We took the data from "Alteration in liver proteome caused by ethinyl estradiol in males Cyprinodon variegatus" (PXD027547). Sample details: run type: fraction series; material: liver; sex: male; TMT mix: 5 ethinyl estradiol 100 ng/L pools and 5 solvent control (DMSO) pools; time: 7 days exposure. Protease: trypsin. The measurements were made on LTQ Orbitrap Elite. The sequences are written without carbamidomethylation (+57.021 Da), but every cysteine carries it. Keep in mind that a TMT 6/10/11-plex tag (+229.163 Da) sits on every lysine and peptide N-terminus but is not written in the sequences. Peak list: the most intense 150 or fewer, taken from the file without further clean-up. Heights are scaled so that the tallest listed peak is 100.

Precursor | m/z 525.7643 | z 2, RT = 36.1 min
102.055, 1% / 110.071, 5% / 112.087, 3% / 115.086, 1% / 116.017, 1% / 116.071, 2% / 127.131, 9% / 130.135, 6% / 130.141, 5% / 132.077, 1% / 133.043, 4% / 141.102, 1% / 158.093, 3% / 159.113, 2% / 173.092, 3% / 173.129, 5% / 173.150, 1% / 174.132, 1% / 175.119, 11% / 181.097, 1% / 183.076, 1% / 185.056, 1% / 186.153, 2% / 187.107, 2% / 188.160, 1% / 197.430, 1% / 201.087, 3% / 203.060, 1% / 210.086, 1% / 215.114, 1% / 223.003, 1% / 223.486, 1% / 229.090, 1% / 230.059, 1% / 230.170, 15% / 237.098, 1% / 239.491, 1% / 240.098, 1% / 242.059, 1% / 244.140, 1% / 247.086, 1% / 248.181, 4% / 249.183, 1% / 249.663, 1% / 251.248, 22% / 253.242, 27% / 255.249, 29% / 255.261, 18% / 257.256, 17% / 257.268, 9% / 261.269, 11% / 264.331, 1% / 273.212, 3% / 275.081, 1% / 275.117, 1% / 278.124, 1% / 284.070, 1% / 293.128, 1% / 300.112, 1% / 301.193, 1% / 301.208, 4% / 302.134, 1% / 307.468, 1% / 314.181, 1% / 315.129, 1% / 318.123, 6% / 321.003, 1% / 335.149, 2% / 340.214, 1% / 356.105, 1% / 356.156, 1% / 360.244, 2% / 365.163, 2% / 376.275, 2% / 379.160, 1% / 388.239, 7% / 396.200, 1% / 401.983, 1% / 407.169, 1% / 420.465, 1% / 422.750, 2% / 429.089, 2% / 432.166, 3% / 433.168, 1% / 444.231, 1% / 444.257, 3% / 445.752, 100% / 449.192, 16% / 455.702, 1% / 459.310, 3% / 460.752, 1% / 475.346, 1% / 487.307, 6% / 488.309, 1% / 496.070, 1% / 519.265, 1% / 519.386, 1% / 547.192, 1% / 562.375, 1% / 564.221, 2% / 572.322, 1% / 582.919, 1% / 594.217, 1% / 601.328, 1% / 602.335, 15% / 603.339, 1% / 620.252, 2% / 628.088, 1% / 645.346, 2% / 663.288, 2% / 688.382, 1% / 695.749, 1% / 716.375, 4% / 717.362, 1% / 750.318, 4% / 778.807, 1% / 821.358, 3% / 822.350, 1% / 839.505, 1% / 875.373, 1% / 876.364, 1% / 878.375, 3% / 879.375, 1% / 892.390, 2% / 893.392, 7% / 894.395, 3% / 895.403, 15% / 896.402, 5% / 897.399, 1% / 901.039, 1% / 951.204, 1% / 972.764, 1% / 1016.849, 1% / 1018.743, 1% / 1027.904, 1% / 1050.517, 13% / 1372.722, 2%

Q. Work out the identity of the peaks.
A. 175.119 (y1 +R); 335.149 (y2 +C); 449.192 (y3 +N); 564.221 (y4 +D); 663.288 (y5 +V); 750.318 (y6 +S); 301.208 (b1 +A); 388.239 (b2 +S); 487.307 (b3 +V); 602.335 (b4 +D); 716.375 (b5 +N); 158.093 (y1-17); 318.123 (y2-17); 432.166 (y3-17); 547.192 (y4-17); 273.212 (a1); 360.244 (a2); 459.310 (a3); 688.382 (a5); 1050.517 (precursor); 302.134 (int(SVD)); 112.087 (imm R-17); 133.043 (imm C(cam)); 230.170 (whole tag); 127.131 (reporter ion); 130.135 (reporter ion); 130.141 (reporter ion); 433.168 (y3-17 13C); 488.309 (b3 13C); 603.339 (b4 13C)

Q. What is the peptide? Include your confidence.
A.
- ASVDNCR | almost certain, 99%

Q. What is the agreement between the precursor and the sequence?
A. The error is +1.3 ppm, given a calculated m/z of 525.7636.

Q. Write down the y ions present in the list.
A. y1, y2, y3, y4, y5 and y6.